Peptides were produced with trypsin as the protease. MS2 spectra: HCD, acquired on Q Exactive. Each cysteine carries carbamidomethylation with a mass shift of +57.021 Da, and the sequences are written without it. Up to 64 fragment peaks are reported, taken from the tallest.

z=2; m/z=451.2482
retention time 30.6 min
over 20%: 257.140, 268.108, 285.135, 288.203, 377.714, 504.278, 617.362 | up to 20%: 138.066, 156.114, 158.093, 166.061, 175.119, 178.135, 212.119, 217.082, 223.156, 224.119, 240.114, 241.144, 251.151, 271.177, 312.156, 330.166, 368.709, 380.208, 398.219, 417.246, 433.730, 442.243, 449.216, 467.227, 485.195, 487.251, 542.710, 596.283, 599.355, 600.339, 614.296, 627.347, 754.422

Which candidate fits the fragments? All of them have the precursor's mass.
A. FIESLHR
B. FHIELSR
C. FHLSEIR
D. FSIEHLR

C, namely FHLSEIR. Matched ions (b and y): 3 for A, 7 for B, 10 for C and 5 for D.

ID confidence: very strong
Fragment annotation:
158.093 y1-NH3
175.119 y1
217.082 internal-SE
223.156 internal-HL-CO
251.151 internal-HL
257.140 a2
271.177 y2-NH3
285.135 b2
288.203 y2
312.156 internal-LSE-H2O
330.166 internal-LSE
368.709 y6-H2O++
377.714 y6++
380.208 b3-H2O
398.219 b3
417.246 y3
442.243 precursor-H2O++
467.227 internal-HLSE
487.251 y4-NH3
504.278 y4
596.283 b5-H2O
599.355 y5-H2O
600.339 y5-NH3
614.296 b5
617.362 y5
754.422 y6